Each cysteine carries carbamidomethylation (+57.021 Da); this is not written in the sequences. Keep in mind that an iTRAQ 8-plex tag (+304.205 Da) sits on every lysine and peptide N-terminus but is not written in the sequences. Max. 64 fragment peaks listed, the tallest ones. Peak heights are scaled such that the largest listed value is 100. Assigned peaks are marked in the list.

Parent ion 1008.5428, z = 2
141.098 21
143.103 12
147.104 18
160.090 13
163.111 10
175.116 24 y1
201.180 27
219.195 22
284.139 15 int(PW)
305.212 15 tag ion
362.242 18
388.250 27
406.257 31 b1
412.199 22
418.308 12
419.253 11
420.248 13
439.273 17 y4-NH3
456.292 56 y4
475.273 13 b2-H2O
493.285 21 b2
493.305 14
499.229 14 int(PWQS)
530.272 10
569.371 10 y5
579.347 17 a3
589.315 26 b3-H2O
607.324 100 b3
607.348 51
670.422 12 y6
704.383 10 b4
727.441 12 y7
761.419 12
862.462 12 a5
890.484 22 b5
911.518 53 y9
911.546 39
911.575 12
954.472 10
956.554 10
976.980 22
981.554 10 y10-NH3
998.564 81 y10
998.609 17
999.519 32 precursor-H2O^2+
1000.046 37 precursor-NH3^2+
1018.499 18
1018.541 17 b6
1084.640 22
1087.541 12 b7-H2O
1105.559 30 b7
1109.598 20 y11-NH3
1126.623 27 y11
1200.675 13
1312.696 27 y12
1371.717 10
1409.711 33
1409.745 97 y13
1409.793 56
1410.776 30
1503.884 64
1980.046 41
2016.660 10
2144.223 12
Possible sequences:
1. TSNPWQSPSGTLPALR	99%
Theoretical neutral mass: 2015.0743 Da
Error: -1.6 ppm
Matched intensity: 54%
Cleavages seen: 12 of 15
From protein: Metaxin-1 (Mtx1, P47802)
Protein's organism: Mus musculus
Residues the ladder does not order: P8-S9, P13-L15

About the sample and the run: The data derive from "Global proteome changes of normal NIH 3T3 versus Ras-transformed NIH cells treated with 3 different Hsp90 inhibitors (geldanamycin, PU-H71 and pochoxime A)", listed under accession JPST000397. Species of origin: Mus musculus. Recorded for this sample: material: cultured fibroblast cells; time: 24 h treatment; medium: DMEM with 10% fetal bovine serum; mixed in run: normal NIH-3T3 and Ras-transformed NIH-3T3 cells treated with vehicle (DMSO), geldanamycin, PU-H71 or pochoxime A. The sample was digested using trypsin. The instrument in this experiment was TripleTOF 5600.